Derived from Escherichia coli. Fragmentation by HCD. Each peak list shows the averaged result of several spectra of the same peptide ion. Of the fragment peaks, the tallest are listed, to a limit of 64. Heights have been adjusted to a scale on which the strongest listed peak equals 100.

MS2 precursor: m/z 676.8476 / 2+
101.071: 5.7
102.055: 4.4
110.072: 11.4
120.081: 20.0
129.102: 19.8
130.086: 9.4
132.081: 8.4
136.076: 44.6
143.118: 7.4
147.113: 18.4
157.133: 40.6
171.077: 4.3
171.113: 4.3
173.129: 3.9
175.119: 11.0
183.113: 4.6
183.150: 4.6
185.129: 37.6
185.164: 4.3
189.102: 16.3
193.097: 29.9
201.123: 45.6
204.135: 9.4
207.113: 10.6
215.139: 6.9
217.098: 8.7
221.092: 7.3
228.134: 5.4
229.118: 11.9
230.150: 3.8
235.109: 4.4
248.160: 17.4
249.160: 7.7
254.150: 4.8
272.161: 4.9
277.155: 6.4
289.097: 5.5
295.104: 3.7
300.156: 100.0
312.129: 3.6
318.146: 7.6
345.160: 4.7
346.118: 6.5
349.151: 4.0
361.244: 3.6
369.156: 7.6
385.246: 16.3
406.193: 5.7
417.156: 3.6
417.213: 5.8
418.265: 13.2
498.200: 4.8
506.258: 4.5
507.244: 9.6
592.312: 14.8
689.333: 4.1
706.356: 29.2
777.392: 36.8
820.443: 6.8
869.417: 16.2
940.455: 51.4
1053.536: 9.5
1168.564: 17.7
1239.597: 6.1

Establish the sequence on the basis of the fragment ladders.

With m/z 676.8476 and charge 2+, the precursor has a neutral mass of 1351.681 Da.

y series (read from the C-terminus; start 19.018, water plus a proton):
y1 147.113: +128.095 = K
y2 248.160: +101.047 = T
y3 361.244: +113.084 = L/I
y4 418.265: +57.021 = G
y(n) 592.312: +174.047 = a gap that may be A + C, or S + S (this step gives no order)
y(n) 706.356: +114.044 = N
y(n) 777.392: +71.036 = A
y(n) 940.455: +163.063 = Y
y(n) 1053.536: +113.081 = L/I
y(n) 1168.564: +115.028 = D
y(n) 1239.597: +71.033 = A
Beyond the last y ion, up to the whole peptide (MH+): 113.09 = L/I

We read the b series from the N-terminus, starting from a proton (1.007):
b2 185.129: +184.122 = a gap that may be A + L/I (this step gives no order)
b3 300.156: +115.027 = D

Partial sequence: LADLYAN(174.047 Da)GLTK. L = Leu or Ile.

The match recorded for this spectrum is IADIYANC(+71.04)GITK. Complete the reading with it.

C(+71.04) weighs 174.046, for the gap of 174.047.
Whole peptide: calculated 1351.681 Da, measured 1351.681.

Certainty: 0.99
Peaks accounted for: 129.10 is y(1)-H2O, 130.09 is y(1)-NH3, 136.08 is Y immonium, 143.12 is int. GI-CO, 147.11 is y(1), 157.13 is a(2), 171.11 is int. GI, 185.13 is b(2), 201.12 is int. DI-CO, 207.11 is int. YA-CO, 215.14 is int. IT, 229.12 is int. DI, 230.15 is y(2)-H2O, 235.11 is int. YA, 248.16 is y(2), 249.16 is int. IY-CO, 272.16 is a(3), 277.16 is int. IY, 289.10 is int. NC(+71.04), 300.16 is b(3), 345.16 is int. C(+71.04)GI, 346.12 is int. NC(+71.04)G, 349.15 is int. YAN, 361.24 is y(3), 417.16 is int. ANC(+71.04)G, 418.27 is y(4), 592.31 is y(5), 689.33 is y(6)-NH3, 706.36 is y(6), 777.39 is y(7), 940.46 is y(8), 1053.54 is y(9), 1168.56 is y(10), 1239.60 is y(11)